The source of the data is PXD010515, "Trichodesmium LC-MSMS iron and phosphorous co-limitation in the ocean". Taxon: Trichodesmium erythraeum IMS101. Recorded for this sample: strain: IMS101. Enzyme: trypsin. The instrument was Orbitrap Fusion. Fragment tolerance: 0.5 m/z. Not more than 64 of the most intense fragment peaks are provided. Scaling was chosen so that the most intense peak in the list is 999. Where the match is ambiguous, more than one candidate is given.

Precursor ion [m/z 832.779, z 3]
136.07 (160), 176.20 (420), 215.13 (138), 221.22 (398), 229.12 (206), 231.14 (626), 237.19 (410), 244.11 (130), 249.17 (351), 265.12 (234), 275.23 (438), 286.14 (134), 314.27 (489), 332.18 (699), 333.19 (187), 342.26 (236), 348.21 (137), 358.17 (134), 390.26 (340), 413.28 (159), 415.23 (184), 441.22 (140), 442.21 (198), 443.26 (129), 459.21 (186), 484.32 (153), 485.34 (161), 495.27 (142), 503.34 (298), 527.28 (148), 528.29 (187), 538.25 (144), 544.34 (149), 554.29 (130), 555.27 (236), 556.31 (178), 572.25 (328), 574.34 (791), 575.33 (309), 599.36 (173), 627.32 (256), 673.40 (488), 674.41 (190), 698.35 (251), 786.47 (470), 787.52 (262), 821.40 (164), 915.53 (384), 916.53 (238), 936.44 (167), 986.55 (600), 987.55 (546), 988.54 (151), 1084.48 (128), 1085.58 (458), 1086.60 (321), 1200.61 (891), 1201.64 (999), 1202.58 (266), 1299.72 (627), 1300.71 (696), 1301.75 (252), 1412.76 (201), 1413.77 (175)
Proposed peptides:
- FTTYLTENNLVDVAELVAIDKK (0.99)
Modifications: none
Formula: C113H182N26O37
Monoisotopic mass: 2495.3159 Da
Share of listed intensity explained: 54%
Backbone bonds with an ion: 15 of 21
Taxon: Trichodesmium erythraeum
Marked peaks: 136.07 Imm-Y, 221.22 a2, 231.14 b2-H2O, 249.17 b2, 275.23 y2, 332.18 b3-H2O, 390.26 y3, 485.34 y4-H2O, 495.27 b4-H2O, 503.34 y4, 574.34 y5, 575.33 y5 isotope, 599.36 b10 2+, 673.40 y6, 674.41 y6 isotope, 786.47 y7, 787.52 y7 isotope, 821.40 y15 2+, 915.53 y8, 916.53 y8 isotope, 936.44 y17 2+, 986.55 y9, 1084.48 b9, 1085.58 y10, 1086.60 y10 isotope, 1200.61 y11, 1299.72 y12, 1412.76 y13, 1413.77 y13 isotope